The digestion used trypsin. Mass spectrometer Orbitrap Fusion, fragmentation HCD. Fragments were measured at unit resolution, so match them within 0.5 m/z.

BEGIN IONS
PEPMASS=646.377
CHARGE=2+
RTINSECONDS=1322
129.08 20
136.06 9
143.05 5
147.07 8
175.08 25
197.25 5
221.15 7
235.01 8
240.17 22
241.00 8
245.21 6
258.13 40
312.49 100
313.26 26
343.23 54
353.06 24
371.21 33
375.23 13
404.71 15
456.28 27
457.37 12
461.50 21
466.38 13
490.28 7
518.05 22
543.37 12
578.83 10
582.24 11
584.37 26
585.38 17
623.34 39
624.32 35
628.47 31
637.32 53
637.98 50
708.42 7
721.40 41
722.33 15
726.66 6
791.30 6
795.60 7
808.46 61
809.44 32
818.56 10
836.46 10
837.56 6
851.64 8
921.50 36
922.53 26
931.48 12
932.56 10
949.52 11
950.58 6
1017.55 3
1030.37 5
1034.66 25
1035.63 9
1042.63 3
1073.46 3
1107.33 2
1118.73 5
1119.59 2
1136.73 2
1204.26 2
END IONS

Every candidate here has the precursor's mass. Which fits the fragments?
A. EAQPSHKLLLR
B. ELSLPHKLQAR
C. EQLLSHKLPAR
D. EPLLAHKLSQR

C, that is, EQLLSHKLPAR. Matched b and y ion counts: 2 for A, 2 for B, 17 for C and 2 for D.

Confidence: very high
Fragment assignments: 808.46 is y7; 343.23 is y3 or a3; 637.32 is p-H2O²⁺; 721.40 is y6; 258.13 is b2; 921.50 is y8; 371.21 is b3; 809.44 is y7 13C; 456.28 is y4; 584.37 is y5; 922.53 is y8 13C; 175.08 is y1; 1034.66 is y9; 518.05 is y9²⁺; 240.17 is b2-H2O; 461.50 is y8²⁺; 722.33 is y6 13C; 404.71 is y7²⁺; 466.38 is b4-H2O or b8-H2O²⁺; 931.48 is b8-H2O; 949.52 is b8; 836.46 is b7; 1035.63 is y9 13C; 708.42 is b6; 950.58 is b8 13C; 837.56 is b7 13C; 1017.55 is y9-NH3